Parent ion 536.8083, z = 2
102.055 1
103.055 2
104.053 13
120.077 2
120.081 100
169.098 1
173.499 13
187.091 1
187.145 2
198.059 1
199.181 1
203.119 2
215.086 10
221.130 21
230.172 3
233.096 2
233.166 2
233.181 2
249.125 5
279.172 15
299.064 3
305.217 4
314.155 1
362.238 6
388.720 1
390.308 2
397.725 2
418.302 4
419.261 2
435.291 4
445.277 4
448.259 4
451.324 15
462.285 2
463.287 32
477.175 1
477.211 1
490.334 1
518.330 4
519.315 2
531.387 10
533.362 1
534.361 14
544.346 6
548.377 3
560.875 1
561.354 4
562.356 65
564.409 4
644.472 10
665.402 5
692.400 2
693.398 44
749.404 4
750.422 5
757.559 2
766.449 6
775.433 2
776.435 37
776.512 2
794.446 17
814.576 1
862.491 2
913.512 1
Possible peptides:
1. [+304.2071]-GTVMTFL [firm]
Monoisotopic mass: 1071.5959 Da; Share of listed intensity explained: 75%; Bond coverage: 5 of 6; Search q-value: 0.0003; Protein's organism: Mus musculus
Peak labels: immonium F (120.081), b3 (562.356), b4 (693.398), b5-H2O (776.435), b2 (463.287), internal TF-CO (221.130), b5 (794.446), y2 (279.172), a3 (534.361), immonium M (104.053), internal MT-H2O (215.086), b3-H2O (544.346), a5 (766.449), b1 (362.238), a4 (665.402), internal TF (249.125), a2 (435.291), b2-H2O (445.277), cleaved tag (305.217), internal MT (233.096)

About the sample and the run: Taxonomy: Mus musculus. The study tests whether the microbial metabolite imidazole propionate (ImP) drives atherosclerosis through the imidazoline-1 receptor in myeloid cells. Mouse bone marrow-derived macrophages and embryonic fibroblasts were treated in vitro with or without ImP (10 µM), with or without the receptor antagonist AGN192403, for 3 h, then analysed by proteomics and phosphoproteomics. The proteins had been digested by trypsin. How were the spectra acquired? On Orbitrap Fusion, using HCD.